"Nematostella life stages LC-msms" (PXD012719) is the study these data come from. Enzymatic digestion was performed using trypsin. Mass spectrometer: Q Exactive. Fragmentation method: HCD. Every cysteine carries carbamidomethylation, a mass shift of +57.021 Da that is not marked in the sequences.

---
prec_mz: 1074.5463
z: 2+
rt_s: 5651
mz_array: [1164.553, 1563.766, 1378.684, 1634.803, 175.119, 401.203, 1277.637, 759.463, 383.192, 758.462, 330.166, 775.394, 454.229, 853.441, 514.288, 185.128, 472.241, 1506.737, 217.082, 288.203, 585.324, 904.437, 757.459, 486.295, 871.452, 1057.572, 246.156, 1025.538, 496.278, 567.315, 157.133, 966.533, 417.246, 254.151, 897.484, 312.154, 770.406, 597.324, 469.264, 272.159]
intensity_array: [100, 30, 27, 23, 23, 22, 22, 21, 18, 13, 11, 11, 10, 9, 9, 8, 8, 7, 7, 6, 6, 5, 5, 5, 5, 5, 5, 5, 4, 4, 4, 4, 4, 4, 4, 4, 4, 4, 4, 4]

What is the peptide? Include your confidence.
ALSEIAGQTLPYETQEEIR [almost certain, 99%]

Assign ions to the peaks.
175.12: y1 +R; 288.20: y2 +I; 417.25: y3 +E; 775.39: y6 +TQE; 904.44: y7 +E; 1164.55: y9 +PY; 1277.64: y10 +L; 1378.68: y11 +T; 1506.74: y12 +Q; 1563.77: y13 +G; 1634.80: y14 +A; 185.13: b2 +AL; 272.16: b3 +S; 401.20: b4 +E; 514.29: b5 +I; 585.32: b6 +A; 770.41: b8 +GQ; 871.45: b9 +T; 254.15: b3-H2O; 383.19: b4-H2O; 496.28: b5-H2O; 567.32: b6-H2O; 853.44: b9-H2O; 966.53: b10-H2O; 157.13: a2; 486.30: a5; 217.08: internal SE; 312.15: internal LSE-H2O; 330.17: internal LSE